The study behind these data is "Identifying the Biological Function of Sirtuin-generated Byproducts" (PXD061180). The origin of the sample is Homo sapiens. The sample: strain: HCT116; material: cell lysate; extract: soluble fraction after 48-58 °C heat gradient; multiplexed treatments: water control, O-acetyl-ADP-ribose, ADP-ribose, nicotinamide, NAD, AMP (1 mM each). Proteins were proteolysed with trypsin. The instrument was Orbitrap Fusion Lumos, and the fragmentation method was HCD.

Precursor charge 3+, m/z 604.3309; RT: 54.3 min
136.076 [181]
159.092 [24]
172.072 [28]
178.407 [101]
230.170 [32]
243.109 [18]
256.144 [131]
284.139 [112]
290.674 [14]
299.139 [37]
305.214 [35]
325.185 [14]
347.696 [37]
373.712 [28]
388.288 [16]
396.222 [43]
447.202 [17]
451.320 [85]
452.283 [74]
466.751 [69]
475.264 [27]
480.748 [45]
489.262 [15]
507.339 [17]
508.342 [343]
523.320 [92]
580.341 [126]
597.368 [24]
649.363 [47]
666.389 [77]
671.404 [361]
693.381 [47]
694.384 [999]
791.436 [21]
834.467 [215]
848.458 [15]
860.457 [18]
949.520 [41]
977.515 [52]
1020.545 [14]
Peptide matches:
  (+304.21)-FAGNPWYYGK(+304.21): firm, 99%
Mods: a TMTpro tag on the N-terminus and a TMTpro tag on K10; Calculated monoisotopic mass: 1809.9699 Da; Mass error: +0.5 ppm; Intensity explained: 82%; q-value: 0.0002; Protein: SH2/SH3 adapter protein NCK1 (NCK1, P16333); Protein positions: 277-286; Taxon: Homo sapiens; Stretches of unproven order: none
Annotated peaks: {"Y immonium": 136.08, "W immonium": 159.09, "int(GN)": 172.07, "int(AGN)": 243.11, "int(PW-28)": 256.14, "int(PW)": 284.14, "cleaved tag": 305.21, "int(PWY)": 447.20, "y1": 451.32, "b1": 452.28, "y2": 508.34, "b2": 523.32, "b3": 580.34, "a4": 666.39, "y3": 671.40, "b4": 694.38, "b5": 791.44, "y4": 834.47, "a6": 949.52, "b6": 977.52, "y5": 1020.55}